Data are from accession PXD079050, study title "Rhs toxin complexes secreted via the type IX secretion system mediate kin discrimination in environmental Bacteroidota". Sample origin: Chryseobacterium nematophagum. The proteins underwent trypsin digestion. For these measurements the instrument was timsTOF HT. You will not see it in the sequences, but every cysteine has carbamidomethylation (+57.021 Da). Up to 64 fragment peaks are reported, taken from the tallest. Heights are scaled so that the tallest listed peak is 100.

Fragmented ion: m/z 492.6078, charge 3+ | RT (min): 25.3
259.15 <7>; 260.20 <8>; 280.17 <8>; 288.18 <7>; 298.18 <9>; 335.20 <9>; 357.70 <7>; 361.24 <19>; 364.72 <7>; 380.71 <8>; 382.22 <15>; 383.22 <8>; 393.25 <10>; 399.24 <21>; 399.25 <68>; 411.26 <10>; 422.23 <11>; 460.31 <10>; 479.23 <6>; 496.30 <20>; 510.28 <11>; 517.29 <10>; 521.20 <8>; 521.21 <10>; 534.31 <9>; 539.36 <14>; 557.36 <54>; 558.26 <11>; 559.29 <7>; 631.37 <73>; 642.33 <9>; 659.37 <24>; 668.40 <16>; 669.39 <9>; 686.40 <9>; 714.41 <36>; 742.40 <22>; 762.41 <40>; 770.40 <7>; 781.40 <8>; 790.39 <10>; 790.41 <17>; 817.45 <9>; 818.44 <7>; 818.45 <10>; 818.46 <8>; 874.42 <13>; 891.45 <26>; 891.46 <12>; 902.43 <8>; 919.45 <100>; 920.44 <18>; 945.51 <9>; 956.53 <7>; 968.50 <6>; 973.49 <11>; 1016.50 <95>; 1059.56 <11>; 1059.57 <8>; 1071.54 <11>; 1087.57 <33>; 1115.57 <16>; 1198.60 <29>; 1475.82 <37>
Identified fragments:
* 260.20 = y2 +LK
* 361.24 = y3 +T
* 460.31 = y4 +V
* 557.36 = y5 +P
* 686.40 = y6 +E
* 817.45 = y7 +M
* 399.25 = b4
* 496.30 = b5 +P
* 659.37 = b6 +Y
* 790.41 = b7 +M
* 919.45 = b8 +E
* 1016.50 = b9 +P
* 1115.57 = b10 +V
* 539.36 = y5-H2O
* 668.40 = y6-H2O
* 669.39 = y6-NH3
* 335.20 = y6-NH3 2+
* 1059.56 = y9-H2O
* 382.22 = b4-NH3
* 642.33 = b6-NH3
* 902.43 = b8-NH3
* 1198.60 = b11-H2O
* 631.37 = a6
* 762.41 = a7
* 891.45 = a8
* 1087.57 = a10
* 280.17 = internal-PVT-H2O
* 298.18 = internal-PVT
* 411.26 = internal-PVTL
* 521.21 = internal-PYME
Best hit: RGGKPYMEPVTLK - very strong
Monoisotopic mass: 1474.7966 Da | Precursor error: +3.4 ppm | Matched intensity: 67% | Cleavages seen: 8 of 12 | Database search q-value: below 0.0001 | Protein: 4-hydroxyphenylpyruvate dioxygenase (hppD, A0A3M7THX7) | Residues the ladder does not order: R1-K4, L12-K13